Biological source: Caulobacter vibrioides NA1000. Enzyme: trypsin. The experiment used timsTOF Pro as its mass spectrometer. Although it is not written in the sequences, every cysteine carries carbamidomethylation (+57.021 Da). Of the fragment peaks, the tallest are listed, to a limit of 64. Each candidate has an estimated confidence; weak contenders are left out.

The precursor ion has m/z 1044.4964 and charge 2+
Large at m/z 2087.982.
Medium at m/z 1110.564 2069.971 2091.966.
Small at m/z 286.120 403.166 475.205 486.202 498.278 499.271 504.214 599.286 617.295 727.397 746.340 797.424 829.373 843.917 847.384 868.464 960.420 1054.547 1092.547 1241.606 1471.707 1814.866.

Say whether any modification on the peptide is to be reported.
Negative.

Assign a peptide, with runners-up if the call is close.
{"AMAETIETMGGQAALDHVSR": "99%"}

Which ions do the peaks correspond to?
498.278 -> y4+ | 797.424 -> y7+ | 868.464 -> y8+ | 1110.564 -> y11+ | 1241.606 -> y12+ | 1471.707 -> y14+ | 1814.866 -> y17+ | 403.166 -> b4+ | 504.214 -> b5+ | 617.295 -> b6+ | 746.340 -> b7+ | 847.384 -> b8+ | 1092.547 -> y11-H2O+ | 486.202 -> b5-H2O+ | 599.286 -> b6-H2O+ | 829.373 -> b8-H2O+ | 960.420 -> b9-H2O+ | 2087.982 -> prec+